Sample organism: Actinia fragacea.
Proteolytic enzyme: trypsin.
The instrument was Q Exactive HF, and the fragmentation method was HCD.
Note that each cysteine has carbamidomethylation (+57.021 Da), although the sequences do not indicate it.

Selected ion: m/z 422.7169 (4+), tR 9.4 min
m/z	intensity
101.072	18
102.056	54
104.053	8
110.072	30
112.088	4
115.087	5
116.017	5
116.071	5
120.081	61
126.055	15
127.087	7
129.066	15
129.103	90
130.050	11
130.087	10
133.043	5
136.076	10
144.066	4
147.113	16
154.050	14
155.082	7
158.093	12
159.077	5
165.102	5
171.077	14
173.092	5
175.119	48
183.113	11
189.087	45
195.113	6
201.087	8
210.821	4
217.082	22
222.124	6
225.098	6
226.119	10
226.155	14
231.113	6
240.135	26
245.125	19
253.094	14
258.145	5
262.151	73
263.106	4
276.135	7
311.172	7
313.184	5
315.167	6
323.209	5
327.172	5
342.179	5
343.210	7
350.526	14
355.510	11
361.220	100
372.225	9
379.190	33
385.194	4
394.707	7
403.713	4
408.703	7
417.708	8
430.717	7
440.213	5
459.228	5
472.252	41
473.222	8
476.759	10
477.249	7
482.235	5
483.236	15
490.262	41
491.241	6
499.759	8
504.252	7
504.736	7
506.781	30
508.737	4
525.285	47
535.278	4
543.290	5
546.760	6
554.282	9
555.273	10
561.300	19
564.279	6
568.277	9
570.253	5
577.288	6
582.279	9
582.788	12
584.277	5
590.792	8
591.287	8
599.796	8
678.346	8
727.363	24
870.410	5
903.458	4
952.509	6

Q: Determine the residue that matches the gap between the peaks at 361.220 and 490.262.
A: The separation is 129.042, consistent with glutamate (E) at residue mass 129.043.

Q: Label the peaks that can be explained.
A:
175.119	y1 +R
262.151	y2 +S
361.220	y3 +V
490.262	y4 +E
561.300	y5 +A
483.236	y8++ +EFQ
258.145	b2 +EK
564.279	b9++
599.796	b10++ +A
158.093	y1-NH3
245.125	y2-NH3
343.210	y3-H2O
472.252	y4-H2O
543.290	y5-H2O
240.135	b2-H2O
311.172	b3-H2O
440.213	b4-H2O
417.708	b7-H2O++
491.241	b8-H2O++
555.273	b9-H2O++
590.792	b10-H2O++
591.287	b10-NH3++
102.056	a1
173.092	int(AE-CO)
201.087	int(AE)
276.135	int(FQ)
101.072	imm Q
110.072	imm H
112.088	imm R-NH3
120.081	imm F

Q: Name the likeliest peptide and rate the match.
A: EKAEKHEFQAEVSR
Confidence: 99%

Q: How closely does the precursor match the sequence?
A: The theoretical m/z is 422.7154, which gives an error of +3.5 ppm.